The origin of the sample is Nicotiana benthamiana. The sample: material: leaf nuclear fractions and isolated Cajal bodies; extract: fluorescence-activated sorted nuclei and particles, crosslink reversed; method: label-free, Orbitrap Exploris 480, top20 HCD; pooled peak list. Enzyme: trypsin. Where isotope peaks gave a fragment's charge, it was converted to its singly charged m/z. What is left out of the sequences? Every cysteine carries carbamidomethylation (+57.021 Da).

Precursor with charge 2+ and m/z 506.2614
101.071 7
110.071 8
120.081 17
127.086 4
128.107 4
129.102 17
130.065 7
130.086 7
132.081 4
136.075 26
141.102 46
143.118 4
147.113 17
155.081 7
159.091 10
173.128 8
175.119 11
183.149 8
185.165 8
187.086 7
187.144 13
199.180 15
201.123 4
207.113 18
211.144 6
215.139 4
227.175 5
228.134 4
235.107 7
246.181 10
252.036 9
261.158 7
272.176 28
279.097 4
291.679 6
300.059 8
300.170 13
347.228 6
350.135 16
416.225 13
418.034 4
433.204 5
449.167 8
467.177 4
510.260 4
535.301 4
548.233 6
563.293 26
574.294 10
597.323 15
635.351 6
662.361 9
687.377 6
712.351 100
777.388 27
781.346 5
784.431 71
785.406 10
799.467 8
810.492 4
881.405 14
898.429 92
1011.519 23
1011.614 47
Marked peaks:
y1 +K 147.11
y2 +V 246.18
y3 +T 347.23
y5 +SY 597.32
y6 +D 712.35
y7 +W 898.43
b2 +IW 300.17
y1-H2O 129.10
y1-NH3 130.09
y7-NH3 881.41
a2 272.18
precursor 1011.52
DSYT internal 467.18
imm Y 136.08
imm W 159.09
Sequence: IWDSYTVK, confident, 99%
Modified residues: none; Elemental formula: C48H70N10O14; Explained intensity: 41%; Backbone bonds with an ion: 6 of 7; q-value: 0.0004; Observed mass: 1010.508 Da; Stretches of unproven order: S4-Y5